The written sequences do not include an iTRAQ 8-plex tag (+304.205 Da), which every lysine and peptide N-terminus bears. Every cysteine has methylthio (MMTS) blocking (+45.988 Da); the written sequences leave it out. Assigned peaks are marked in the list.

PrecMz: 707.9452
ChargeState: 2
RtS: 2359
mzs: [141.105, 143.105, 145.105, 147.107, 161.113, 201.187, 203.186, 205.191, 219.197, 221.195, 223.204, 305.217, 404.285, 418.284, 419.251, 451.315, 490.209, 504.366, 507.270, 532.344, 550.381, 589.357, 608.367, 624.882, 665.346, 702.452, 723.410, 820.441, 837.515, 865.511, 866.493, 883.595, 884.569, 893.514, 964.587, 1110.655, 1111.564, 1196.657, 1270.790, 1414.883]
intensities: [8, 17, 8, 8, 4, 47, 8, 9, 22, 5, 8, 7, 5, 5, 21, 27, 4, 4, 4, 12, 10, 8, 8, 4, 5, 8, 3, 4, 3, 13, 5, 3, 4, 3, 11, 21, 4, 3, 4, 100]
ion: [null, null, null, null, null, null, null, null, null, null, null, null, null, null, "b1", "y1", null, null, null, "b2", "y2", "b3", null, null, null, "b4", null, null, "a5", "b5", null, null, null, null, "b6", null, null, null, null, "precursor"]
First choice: NLGLYVK
Assignment confidence: very strong
Modifications: only the fixed ones | Precursor mass error: -3.3 ppm | Share of listed intensity explained: 47% | Backbone bonds with an ion: 6 of 6 | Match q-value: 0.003 | From protein: Neutral alpha-glucosidase AB (GANAB, Q14697) | Protein positions: 485-491 | Taxon: Homo sapiens | Order taken from the database: none

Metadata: Source organism: Homo sapiens. Sample conditions: strain: Calu-3; material: cells. The peptides result from digestion with trypsin. Instrument for these spectra: TripleTOF 5600.